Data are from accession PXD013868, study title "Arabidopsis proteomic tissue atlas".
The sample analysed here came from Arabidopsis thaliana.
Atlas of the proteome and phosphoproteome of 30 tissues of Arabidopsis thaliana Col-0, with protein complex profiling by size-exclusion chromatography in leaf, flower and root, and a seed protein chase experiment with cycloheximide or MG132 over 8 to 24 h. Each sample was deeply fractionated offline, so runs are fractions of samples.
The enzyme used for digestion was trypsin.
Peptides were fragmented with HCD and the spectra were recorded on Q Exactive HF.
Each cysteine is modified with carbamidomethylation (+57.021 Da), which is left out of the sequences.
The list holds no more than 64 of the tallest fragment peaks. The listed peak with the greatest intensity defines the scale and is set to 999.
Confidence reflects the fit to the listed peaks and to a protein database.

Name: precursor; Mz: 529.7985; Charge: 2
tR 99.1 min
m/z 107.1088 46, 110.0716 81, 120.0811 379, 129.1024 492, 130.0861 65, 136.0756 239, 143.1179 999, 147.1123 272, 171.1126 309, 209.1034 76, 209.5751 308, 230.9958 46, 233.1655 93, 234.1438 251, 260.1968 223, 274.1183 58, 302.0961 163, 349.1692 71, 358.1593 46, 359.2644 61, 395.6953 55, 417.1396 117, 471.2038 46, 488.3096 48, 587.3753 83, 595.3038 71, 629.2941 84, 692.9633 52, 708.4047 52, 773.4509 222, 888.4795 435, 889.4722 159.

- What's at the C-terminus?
  Lysine (K)

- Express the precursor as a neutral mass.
  1057.582 Da, obtained as 2 × (m/z − 1.00728).

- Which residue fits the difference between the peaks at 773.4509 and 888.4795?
  The two peaks differ by 115.0286; this matches aspartate (D), residue mass 115.0269.

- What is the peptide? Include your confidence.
  GLDWDLVLK (almost certain)

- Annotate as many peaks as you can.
  y1-H2O = 129.1024; y1-NH3 = 130.0861; a2 = 143.1179; y1 = 147.1123; b2 = 171.1126; y2 = 260.1968; y3 = 359.2644; internal DWD = 417.1396; y5 = 587.3753; y6 = 773.4509; y7 = 888.4795